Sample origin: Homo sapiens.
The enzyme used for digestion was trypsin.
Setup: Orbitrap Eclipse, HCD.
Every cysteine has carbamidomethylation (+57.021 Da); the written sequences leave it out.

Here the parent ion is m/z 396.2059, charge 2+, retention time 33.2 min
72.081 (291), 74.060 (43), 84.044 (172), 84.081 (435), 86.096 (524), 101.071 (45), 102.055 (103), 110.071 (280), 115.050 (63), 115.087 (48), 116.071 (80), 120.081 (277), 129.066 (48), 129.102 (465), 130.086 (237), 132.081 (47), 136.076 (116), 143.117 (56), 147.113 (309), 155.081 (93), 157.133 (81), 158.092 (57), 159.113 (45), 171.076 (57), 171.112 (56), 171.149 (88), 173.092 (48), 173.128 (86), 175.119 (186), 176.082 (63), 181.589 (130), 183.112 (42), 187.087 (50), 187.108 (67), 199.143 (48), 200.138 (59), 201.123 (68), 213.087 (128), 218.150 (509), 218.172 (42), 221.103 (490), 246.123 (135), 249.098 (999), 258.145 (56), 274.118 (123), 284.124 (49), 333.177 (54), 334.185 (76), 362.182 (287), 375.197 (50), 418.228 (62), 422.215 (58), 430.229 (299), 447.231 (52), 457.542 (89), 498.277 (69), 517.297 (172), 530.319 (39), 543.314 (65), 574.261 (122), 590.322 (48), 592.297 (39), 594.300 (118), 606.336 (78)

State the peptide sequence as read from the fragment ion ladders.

With m/z 396.2059 and charge 2+, the precursor has a neutral mass of 790.397 Da.

y series read C-terminus first; origin at water plus a proton (19.018):
y1 147.113: +128.095 = K
y2 218.150: +71.037 = A
y3 333.177: +115.027 = D
y4 430.229: +97.052 = P
y5 543.314: +113.085 = L/I
The gap from the last y ion to the whole peptide (MH+) is 248.09, which corresponds to a gap (could be M(+15.99) + T, in either order)

b series | from N-terminus | start H+ (1.007):
b2 249.098: +248.091 = a gap (could be M(+15.99) + T, in either order)
b3 362.182: +113.084 = L/I
b5 574.261: +212.079 = a gap (could be D + P, in either order)
Mass difference, last b ion to MH+ minus H2O: 199.13 = a gap (could be A + K, in either order)

Combined: (248.091 Da)LPDAK. These steps give only the mass of each gap. I and L are not distinguished.

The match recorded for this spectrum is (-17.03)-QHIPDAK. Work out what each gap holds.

- (-17.03)-QH: calculated 248.091, observed 248.091
Whole peptide: calculated 790.397 Da, measured 790.397.

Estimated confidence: almost certain
Ions assigned:
a1: 84.044
imm(K-17): 84.081
imm(L/I): 86.096
imm(Q): 101.071
imm(H): 110.071
y1-18: 129.102
y1-17: 130.086
y1: 147.113
y2-18: 200.138
y2-17: 201.123
internal PD: 213.087
y2: 218.150
a2: 221.103
b2: 249.098
internal PDA: 284.124
y3: 333.177
a3: 334.185
b3: 362.182
y4: 430.229
y5: 543.314
b5: 574.261